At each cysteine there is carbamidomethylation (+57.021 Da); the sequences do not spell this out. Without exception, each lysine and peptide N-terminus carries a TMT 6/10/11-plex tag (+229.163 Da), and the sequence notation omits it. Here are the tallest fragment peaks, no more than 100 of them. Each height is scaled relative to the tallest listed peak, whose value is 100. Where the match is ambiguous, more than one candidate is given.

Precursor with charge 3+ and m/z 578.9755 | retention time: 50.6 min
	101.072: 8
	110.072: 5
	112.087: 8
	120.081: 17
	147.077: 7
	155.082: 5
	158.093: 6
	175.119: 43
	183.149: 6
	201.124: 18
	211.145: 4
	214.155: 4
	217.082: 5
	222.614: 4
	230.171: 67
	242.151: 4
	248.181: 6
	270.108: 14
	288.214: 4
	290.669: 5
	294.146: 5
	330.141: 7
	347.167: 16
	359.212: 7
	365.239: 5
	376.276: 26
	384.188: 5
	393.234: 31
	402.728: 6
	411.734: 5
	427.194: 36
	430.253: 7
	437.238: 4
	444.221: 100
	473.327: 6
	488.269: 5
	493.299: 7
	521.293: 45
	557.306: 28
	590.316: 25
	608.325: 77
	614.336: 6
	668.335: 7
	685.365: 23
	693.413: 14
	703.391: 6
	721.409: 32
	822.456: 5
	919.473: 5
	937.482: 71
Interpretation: YQSLTDIQIPGDR, probability 99%
Chemical formula: C73[13C]4H124N19[15N]O25
Monoisotopic mass: 1733.9151 Da
Precursor error: -6.0 ppm
Explained intensity: 85%
Cleavages seen: 11 of 12
Source protein: Complement C3a, tandem duplicate 3 (c3a.3, F1QX13)
Species: Danio rerio
Residues whose order the peaks leave open: G11-D12
Fragment annotation: 101.072 imm. Q, 112.087 imm. R-NH3, 155.082 int PG, 158.093 y1-NH3, 175.119 y1, 183.149 int IP-CO, 201.124 int SL, 211.145 int IP, 214.155 int IQ-CO, 217.082 int TD, 222.614 y4 2+, 230.171 intact tag, 242.151 int IQ, 270.108 int PGD, 330.141 y3-NH3, 347.167 y3, 365.239 a1, 393.234 b1, 427.194 y4-NH3, 444.221 y4, 493.299 a2, 521.293 b2, 557.306 y5, 590.316 b3-H2O, 608.325 b3, 668.335 y6-NH3, 685.365 y6, 693.413 a4, 721.409 b4, 822.456 b5, 919.473 b6-H2O, 937.482 b6

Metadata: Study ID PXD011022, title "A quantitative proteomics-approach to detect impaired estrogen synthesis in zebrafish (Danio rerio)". Organism(s): Danio rerio. Conditions of this sample: material: liver; time: 21 days exposure. Digestion was done with trypsin. The instrument was Q Exactive.